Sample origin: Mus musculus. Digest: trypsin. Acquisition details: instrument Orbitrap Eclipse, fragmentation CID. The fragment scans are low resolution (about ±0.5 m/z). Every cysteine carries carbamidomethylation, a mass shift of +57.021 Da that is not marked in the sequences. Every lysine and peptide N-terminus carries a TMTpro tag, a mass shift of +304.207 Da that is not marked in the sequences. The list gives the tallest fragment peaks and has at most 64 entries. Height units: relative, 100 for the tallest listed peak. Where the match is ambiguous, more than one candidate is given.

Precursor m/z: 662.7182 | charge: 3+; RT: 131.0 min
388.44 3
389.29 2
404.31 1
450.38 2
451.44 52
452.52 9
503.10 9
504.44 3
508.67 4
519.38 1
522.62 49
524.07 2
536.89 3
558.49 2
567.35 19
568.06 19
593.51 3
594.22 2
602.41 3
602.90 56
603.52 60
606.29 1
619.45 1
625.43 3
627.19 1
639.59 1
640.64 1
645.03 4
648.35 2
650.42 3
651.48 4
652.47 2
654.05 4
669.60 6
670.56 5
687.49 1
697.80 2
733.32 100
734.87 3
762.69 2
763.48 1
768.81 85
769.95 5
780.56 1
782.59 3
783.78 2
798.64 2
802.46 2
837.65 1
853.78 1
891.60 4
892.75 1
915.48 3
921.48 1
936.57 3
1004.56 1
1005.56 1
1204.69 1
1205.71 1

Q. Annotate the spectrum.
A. 451.44 (y1 +K), 522.62 (y2 +A), 669.60 (y3 +F), 782.59 (y4 +L), 891.60 (b5), 503.10 (b6^2 +L), 567.35 (b7^2 +E), 602.90 (b8^2 +A), 733.32 (b10^2 +LF), 768.81 (b11^2 +A), 504.44 (y2-18), 651.48 (y3-18), 558.49 (b7-18^2), 650.42 (b9-18^2), 452.52 (y1+i), 652.47 (y3-18+i), 783.78 (y4+i), 892.75 (b5+i)

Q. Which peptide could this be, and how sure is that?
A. SQLEELEALFAK
ID confidence: 0.99

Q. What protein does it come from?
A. Cone-rod homeobox protein (Crx, O54751), residues 49 to 60.

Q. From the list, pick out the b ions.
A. b5, b6, b7, b8, b10 and b11.